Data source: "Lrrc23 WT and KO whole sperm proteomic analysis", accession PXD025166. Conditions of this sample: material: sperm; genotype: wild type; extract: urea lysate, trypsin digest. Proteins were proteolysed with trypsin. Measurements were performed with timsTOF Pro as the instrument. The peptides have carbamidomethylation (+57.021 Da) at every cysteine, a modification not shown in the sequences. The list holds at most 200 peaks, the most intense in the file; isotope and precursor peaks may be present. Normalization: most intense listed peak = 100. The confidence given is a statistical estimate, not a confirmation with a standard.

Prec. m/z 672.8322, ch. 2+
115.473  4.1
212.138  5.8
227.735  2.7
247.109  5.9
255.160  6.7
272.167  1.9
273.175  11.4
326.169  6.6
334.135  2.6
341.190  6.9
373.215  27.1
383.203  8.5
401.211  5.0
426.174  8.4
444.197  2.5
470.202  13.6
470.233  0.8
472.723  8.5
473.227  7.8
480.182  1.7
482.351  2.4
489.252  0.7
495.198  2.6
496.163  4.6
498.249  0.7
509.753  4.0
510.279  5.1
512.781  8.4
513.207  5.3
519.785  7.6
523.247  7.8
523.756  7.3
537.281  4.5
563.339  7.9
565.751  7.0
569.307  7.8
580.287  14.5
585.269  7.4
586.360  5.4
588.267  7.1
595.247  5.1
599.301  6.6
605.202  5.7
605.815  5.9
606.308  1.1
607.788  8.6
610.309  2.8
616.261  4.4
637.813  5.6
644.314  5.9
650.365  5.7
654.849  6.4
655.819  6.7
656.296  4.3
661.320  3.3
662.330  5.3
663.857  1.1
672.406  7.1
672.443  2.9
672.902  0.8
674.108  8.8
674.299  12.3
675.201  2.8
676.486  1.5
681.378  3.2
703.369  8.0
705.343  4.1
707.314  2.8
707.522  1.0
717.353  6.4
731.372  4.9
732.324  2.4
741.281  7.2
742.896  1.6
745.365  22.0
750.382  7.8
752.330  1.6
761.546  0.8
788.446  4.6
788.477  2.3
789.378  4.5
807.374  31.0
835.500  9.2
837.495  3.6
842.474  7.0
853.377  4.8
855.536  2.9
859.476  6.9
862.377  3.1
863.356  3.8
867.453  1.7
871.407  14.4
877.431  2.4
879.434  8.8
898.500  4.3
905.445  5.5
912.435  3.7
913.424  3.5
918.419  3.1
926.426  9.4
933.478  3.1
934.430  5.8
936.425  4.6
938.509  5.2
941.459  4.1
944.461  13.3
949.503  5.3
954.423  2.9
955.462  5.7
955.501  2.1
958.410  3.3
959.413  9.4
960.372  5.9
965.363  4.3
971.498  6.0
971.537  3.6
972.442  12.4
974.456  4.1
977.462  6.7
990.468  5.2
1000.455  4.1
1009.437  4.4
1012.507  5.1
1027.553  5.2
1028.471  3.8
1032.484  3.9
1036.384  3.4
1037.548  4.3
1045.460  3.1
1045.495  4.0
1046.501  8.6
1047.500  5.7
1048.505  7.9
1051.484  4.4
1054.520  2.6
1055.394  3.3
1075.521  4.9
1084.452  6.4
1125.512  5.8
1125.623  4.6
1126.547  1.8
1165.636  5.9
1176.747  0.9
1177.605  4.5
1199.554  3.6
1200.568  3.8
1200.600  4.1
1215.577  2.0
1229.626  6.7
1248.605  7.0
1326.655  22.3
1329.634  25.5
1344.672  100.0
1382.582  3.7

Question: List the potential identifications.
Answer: WLTHGEFTPEK
Confidence in the match: 90%

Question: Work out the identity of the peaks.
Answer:
ion	m/z
y3	373.215
b3-H2O	383.203
b3	401.211
y8++	472.723
y8++ iso1	473.227
y9++	523.247
y7-H2O	789.378
y7	807.374
b7-H2O	853.377
b7	871.407
y8-H2O	926.426
y8	944.461
b8-H2O	954.423
b8	972.442
y9-NH3	1028.471
y9	1045.495
b9-H2O	1051.484